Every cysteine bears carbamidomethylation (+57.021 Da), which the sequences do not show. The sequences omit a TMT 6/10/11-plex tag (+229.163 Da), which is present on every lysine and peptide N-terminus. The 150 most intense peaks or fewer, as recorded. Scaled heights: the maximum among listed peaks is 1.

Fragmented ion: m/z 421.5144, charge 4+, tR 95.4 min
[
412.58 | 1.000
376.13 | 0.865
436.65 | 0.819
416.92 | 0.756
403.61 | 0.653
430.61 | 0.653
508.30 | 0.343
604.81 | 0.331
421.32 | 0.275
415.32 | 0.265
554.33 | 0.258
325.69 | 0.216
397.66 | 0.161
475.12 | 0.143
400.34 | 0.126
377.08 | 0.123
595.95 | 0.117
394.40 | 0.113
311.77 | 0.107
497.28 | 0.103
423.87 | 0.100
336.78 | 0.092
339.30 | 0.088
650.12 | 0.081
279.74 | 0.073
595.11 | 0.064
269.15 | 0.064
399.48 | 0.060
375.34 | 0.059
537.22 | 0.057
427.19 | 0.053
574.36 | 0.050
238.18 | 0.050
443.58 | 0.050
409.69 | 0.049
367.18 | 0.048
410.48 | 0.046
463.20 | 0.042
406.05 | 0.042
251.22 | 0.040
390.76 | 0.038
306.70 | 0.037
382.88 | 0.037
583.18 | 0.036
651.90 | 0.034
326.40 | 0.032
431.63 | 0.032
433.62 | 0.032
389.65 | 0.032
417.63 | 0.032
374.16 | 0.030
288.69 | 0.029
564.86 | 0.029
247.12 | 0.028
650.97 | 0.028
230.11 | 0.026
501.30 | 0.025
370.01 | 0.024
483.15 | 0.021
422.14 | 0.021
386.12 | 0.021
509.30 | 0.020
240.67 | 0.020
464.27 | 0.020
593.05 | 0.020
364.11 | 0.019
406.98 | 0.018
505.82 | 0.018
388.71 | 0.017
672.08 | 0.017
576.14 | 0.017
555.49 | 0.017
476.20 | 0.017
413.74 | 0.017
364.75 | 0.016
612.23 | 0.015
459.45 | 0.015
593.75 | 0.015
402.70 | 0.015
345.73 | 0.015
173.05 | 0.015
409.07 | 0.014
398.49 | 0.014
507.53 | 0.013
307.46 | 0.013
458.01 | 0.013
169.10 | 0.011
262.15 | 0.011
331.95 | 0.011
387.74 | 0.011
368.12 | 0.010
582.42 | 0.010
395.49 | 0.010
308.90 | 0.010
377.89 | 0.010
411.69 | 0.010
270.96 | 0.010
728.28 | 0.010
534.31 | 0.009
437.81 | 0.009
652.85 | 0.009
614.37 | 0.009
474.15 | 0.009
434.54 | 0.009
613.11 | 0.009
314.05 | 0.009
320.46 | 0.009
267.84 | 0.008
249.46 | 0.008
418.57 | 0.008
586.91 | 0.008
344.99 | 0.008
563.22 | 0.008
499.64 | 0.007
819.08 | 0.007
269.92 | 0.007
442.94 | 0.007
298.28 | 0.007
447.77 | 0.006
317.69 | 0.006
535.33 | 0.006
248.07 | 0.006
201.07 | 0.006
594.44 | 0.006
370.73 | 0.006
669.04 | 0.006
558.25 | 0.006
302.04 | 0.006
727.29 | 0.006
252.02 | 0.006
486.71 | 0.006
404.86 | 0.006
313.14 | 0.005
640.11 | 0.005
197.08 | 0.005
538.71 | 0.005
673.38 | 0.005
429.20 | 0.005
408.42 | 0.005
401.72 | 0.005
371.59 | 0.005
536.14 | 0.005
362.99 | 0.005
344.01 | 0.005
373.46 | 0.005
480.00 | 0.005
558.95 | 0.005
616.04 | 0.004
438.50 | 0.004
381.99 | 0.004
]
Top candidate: HLGLPVFNTVK [99%]
Modified residues: only the fixed ones; Formula: C74[13C]8H133N17[15N]2O18; Monoisotopic mass: 1682.0285 Da; Mass error: -0.0 ppm; Matched intensity: 36%; Bond coverage: 9 of 10; From protein: Succinate--CoA ligase [ADP/GDP-forming] subunit alpha, mitochondrial (Suclg1, Q9WUM5); Position in protein: 95-105; Species: Mus musculus
Identified fragments:
* 325.69 = b4++
* 367.18 = b1+
* 368.12 = b1+ isotope
* 374.16 = b5++
* 376.13 = y1+
* 377.08 = y1+ isotope
* 416.92 = precursor-H2O++++
* 423.87 = b6++
* 475.12 = y2+
* 476.20 = y2+ isotope
* 497.28 = b7++
* 508.30 = y7-H2O++
* 537.22 = b3+
* 554.33 = b8++
* 595.95 = b9-H2O++
* 604.81 = b9++
* 650.12 = b4+
* 650.97 = b4+ isotope

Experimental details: The biological material was derived from Mus musculus. Proteolysis: trypsin. The experiment used CID for fragmentation. Low-resolution MS/MS; allow 0.5 m/z on fragment masses.